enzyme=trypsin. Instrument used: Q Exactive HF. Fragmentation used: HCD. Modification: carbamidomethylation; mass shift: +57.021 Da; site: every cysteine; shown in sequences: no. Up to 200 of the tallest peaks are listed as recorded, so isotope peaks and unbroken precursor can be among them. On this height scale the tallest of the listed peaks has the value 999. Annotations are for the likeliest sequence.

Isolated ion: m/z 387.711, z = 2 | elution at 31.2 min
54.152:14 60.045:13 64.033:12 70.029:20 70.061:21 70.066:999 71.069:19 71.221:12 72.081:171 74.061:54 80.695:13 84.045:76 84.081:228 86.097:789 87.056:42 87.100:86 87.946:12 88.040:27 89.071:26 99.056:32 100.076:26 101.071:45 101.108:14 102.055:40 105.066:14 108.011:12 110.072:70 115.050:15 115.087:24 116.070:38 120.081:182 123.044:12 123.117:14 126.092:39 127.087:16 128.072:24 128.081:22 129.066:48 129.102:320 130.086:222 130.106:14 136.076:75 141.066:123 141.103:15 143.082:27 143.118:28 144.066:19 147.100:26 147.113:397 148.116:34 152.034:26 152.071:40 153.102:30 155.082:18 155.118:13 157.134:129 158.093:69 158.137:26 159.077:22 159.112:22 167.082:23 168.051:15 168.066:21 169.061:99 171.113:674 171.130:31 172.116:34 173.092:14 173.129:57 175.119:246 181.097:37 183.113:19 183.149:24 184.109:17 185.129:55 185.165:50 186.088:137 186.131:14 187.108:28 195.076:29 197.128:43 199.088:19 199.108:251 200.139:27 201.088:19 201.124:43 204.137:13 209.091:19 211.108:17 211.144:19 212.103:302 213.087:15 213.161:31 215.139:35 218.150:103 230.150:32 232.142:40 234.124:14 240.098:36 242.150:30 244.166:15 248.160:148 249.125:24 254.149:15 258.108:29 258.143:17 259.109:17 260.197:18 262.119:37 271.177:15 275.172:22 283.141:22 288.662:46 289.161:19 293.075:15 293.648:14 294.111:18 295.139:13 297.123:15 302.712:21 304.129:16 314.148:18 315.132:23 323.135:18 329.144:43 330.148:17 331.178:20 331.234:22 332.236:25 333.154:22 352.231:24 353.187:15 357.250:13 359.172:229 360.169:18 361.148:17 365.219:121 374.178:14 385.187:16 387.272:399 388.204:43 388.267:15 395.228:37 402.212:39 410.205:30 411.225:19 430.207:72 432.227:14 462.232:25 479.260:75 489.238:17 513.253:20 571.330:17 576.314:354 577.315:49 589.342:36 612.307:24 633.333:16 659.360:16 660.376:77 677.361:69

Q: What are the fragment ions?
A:
y1 +K 147.113
y2 +A 218.150
y3 +F 365.219
y4 +N 479.260
y5 +P 576.314
y5(2+) 288.662
y6 +T 677.361
b2 +PT 199.108
b4 +PN 410.205
y1-18 129.102
y1-17 130.086
y2-18 200.139
y2-17 201.124
y4-17 462.232
b2-18 181.097
a2 171.113
int PN-28 184.109
int PN 212.103
int NF-28 234.124
int NF 262.119
int NFA 333.154
int PNF 359.172
int PNFA 430.207
imm(P) 70.066
imm(T) 74.061
imm(K-17) 84.081
imm(N) 87.056
imm(K) 101.108
imm(F) 120.081
imm(P) isotope 71.069
y1-18 isotope 130.106
y1 isotope 148.116
a2 isotope 172.116
y5(2+) isotope 289.161
y5 isotope 577.315

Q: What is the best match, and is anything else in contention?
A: PTPNFAK
Estimated confidence: very strong, 99%

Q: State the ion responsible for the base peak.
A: At m/z 70.066: imm(P), corresponding to the immonium ion of proline.

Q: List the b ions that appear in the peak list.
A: b2 and b4.

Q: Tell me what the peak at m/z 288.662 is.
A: Ion: y5(2+). m/z: 288.662. Corresponds to the last 5 residues (PNFAK), charge 2+.

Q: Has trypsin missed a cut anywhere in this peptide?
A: There are none.